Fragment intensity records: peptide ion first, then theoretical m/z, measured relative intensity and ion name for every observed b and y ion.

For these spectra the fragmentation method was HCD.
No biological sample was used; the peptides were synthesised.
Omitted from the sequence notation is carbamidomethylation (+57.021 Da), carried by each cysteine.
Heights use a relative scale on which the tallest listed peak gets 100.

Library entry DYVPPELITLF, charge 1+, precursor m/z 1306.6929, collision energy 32
279.098	26	b2
279.170	4	y2
378.166	9	b3
475.219	4	b4
814.398	13	b7
832.482	4	y7
927.482	9	b8
929.534	100	y8
1028.530	2	b9

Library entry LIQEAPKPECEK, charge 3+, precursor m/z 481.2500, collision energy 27
147.113	3	y1
227.175	16	b2
331.644	3	y5 2+
355.234	2	b3
395.692	1	y6 2+
436.186	3	y3
444.218	14	y7 2+
479.737	17	y8 2+
544.258	19	y9 2+
565.229	1	y4
608.287	100	y10 2+
662.281	23	y5
664.829	42	y11 2+
790.376	2	y6
887.429	18	y7
958.466	8	y8
1087.509	3	y9

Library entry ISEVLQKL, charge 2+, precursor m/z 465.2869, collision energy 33
132.102	8	y1
201.123	46	b2
251.173	2	y4 2+
260.197	75	y2
330.166	14	b3
388.255	32	y3
429.234	39	b4
501.340	42	y4
542.318	2	b5
600.408	34	y5
670.377	1	b6
729.451	32	y6
798.472	12	b7
816.483	100	y7

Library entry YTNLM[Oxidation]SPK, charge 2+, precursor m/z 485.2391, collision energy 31
147.113	6	y1
244.166	22	y2
265.118	29	b2
331.198	25	y3
379.161	5	b3
403.707	3	y7 2+
478.233	23	y4
591.317	27	y5
705.360	100	y6
806.408	63	y7

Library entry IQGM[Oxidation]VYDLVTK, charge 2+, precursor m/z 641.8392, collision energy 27
147.113	4	y1
242.150	42	b2
248.160	14	y2
299.171	7	b3
347.229	5	y3
446.207	4	b4
460.313	8	y4
492.757	2	y8 2+
545.275	3	b5
575.340	9	y5
585.297	16	y10 2+
738.403	24	y6
823.365	2	b7
837.472	15	y7
936.450	2	b8
984.507	6	y8
1035.518	1	b9
1041.529	100	y9
1169.587	5	y10

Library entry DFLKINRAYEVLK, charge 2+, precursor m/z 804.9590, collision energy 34
147.113	100	y1
260.197	90	y2
263.103	98	b2
359.265	26	y3
376.187	21	b3
444.259	6	b7 2+
479.777	3	b8 2+
488.308	10	y4
504.282	4	b4
553.322	2	y9 2+
561.309	7	b9 2+
617.366	23	b5
625.830	77	b10 2+
651.371	4	y5
673.911	15	y11 2+
675.364	41	b11 2+
722.408	4	y6
731.906	9	b12 2+
747.446	17	y12 2+
878.509	4	y7
887.510	7	b7
958.547	6	b8
992.552	18	y8
1105.636	34	y9
1121.610	7	b9
1233.731	17	y10
1250.653	41	b10
1346.815	3	y11
1349.721	18	b11
1462.805	5	b12

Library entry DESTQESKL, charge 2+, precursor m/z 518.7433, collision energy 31
132.102	28	y1
245.077	93	b2
260.197	26	y2
347.229	30	y3
476.271	23	y4
604.330	18	y5
705.378	37	y6
792.410	100	y7